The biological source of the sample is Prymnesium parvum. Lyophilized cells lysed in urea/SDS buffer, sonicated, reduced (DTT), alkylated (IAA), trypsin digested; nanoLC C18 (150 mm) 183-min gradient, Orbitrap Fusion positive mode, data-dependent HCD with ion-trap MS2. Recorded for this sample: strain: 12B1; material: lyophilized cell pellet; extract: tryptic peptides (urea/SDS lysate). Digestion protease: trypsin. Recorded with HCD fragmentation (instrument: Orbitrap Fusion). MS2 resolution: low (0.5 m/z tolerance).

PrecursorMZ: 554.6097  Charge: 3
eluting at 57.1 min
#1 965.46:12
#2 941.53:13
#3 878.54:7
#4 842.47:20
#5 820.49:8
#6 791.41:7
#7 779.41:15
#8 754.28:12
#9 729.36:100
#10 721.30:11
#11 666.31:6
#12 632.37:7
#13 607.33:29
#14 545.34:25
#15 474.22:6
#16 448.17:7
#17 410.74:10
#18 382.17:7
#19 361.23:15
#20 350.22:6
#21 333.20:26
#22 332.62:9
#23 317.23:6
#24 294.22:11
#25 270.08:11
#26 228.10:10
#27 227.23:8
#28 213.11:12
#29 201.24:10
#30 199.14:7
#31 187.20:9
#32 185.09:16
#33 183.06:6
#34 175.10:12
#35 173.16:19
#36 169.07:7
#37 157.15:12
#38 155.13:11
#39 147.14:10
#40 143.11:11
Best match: GPDGSGIHVIPSPDGTR
Confidence: 0.99
Chemical formula: C70H112N22O25 | Calculated monoisotopic mass: 1660.8169 Da | Error: -5.8 ppm | Intensity explained: 55% | Cleavages seen: 10 of 16 | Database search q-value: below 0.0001 | Source protein: asparagine synthase (glutamine-hydrolyzing) (AB1Y20_021799, A0AB34JMG7) | Position in protein: 70-86 | Organism: Prymnesium parvum | Order not fixed by the main ion series: G1-P2, G4-H8, G15-T16
Labelled peaks:
729.36: y7
333.20: y3
545.34: y5
842.47: y8
361.23: b8++
941.53: y9
157.15: y1-H2O
175.10: y1
754.28: y15++
270.08: b3
155.13: b2
721.30: b8
410.74: b9++
820.49: b9
632.37: y6
448.17: y4